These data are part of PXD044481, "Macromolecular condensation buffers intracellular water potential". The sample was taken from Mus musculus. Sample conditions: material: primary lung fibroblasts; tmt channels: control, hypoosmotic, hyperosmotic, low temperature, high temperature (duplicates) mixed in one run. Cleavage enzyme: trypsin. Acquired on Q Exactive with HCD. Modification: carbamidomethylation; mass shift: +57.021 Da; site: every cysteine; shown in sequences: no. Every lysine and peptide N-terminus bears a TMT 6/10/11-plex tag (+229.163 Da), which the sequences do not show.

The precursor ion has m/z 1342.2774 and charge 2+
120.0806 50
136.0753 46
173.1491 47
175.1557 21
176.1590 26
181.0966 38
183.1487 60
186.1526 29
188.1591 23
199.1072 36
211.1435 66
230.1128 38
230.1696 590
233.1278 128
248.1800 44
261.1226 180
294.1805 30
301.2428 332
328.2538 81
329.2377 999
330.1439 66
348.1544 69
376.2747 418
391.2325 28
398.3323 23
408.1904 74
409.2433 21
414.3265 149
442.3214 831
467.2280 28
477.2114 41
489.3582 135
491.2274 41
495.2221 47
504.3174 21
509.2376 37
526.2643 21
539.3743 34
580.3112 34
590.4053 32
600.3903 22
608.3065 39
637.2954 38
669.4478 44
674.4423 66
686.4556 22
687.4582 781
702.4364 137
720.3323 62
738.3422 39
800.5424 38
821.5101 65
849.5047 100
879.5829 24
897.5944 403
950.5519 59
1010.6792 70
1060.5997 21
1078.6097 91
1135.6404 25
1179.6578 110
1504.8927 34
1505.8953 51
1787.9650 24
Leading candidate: VIPYFTQTPYSFLPLPTIK
Posterior probability: 0.99
Could also be: nothing close
Formula: C127[13C]8H205N23[15N]2O31
Theoretical neutral mass: 2682.5442 Da
Mass error: -1.5 ppm
Matched intensity: 91%
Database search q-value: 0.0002
Neutral mass: 2682.540 Da
Peak labels:
imm. F	120.08
imm. Y	136.08
int(TP-H2O)	181.10
int(IP-CO)	183.15
int(TP)	199.11
int(IP)	211.14
int(TQ)	230.11
cleaved tag	230.17
int(PY-CO)	233.13
int(PY)	261.12
a1	301.24
b1	329.24
int(PYS-H2O)	330.14
int(PYS)	348.15
y1	376.27
int(PYF)	408.19
int(PLPT)	409.24
a2	414.33
b2	442.32
y2	489.36
int(PYSF)	495.22
int(PYFT)	509.24
b3	539.37
y3	590.41
int(PYSFL)	608.31
int(PYFTQ)	637.30
y4-H2O	669.45
a4	674.44
y4	687.46
b4	702.44
int(PYFTQT)	738.34
y5	800.54
a5	821.51
b5	849.50
y6-H2O	879.58
y6	897.59
b6	950.55
y7	1010.68
b7-H2O	1060.60
b7	1078.61
b8	1179.66
y11	1504.89
y11 13C	1505.90